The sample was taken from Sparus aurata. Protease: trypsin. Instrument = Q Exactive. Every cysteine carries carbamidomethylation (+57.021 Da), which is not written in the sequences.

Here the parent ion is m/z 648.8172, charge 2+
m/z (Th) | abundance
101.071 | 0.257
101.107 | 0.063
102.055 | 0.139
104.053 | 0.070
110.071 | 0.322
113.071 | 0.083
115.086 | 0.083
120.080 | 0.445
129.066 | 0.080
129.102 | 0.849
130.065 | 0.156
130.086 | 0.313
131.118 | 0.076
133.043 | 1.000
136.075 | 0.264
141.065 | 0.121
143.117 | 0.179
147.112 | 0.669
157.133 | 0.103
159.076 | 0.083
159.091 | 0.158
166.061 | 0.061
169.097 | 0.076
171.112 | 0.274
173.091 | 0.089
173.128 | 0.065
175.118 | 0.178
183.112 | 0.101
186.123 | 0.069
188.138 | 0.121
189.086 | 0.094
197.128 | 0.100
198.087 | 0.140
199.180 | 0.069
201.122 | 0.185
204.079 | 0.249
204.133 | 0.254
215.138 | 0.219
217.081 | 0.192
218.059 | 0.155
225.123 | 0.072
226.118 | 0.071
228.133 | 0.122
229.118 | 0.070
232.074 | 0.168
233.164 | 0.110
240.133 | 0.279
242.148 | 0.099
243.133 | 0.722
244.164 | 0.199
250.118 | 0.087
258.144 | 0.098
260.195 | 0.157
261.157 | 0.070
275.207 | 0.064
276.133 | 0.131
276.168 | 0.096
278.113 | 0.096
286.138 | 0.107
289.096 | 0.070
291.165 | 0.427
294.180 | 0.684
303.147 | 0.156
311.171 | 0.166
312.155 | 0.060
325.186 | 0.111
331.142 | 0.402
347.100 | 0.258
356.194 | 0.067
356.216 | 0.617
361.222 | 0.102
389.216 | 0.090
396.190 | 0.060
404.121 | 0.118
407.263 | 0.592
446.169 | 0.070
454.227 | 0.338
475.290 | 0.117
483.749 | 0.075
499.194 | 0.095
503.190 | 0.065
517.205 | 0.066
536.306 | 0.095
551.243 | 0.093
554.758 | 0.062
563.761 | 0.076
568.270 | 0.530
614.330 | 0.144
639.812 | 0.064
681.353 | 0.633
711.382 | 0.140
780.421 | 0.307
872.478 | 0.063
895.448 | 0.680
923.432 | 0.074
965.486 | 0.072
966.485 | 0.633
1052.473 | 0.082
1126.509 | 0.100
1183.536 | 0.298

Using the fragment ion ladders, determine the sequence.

The precursor is at m/z 648.8172, its charge is 2+, and its neutral mass is 1295.620 Da.

Beginning at water plus a proton (19.018), read the y ions from the C-terminus:
y1 147.112: +128.094 = K
y2 204.133: +57.021 = G
y3 291.165: +87.032 = S
y4 454.227: +163.062 = Y
y5 568.270: +114.043 = N
y6 681.353: +113.083 = L/I
y7 780.421: +99.068 = V
y8 895.448: +115.027 = D
y9 966.485: +71.037 = A
y10 1126.509: +160.024 = C(+57.02)
y11 1183.536: +57.027 = G
What is left from the last y ion to MH+: 113.09 = L/I

Starting from a proton (1.007), the b series reads from the N-terminus:
b2 171.112: +170.105 = a gap that may be A + V, or G + L/I (this step gives no order)
b3 331.142: +160.030 = C(+57.02)
b? 517.205: +186.063 = a gap that may be W, or A + D, or E + G (this step gives no order)

For the matched peptide, LGCADVINYSGK, the calculated mass is 1295.618 Da. The steps do not tell L from I, so the letters chosen there are not shown by the ladders.

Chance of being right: 99%
Fragment ions: immonium K at 101.11, y1-18 at 129.10, y1-17 at 130.09, immonium C(cam) at 133.04, immonium Y at 136.08, a2 at 143.12, y1 at 147.11, b2 at 171.11, y2-18 at 186.12, y2 at 204.13, int(ADV) at 286.14, int(GCA) at 289.10, y3 at 291.17, a3 at 303.15, b3 at 331.14, int(CAD) at 347.10, int(GCAD) at 404.12, int(CADV) at 446.17, y4 at 454.23, y9^2 at 483.75, b5-18 at 499.19, b5 at 517.21, y5-17 at 551.24, y10-18^2 at 554.76, y10^2 at 563.76, y5 at 568.27, p-18^2 at 639.81, y6 at 681.35, y7 at 780.42, y8 at 895.45, y9 at 966.49, y10 at 1126.51, y11 at 1183.54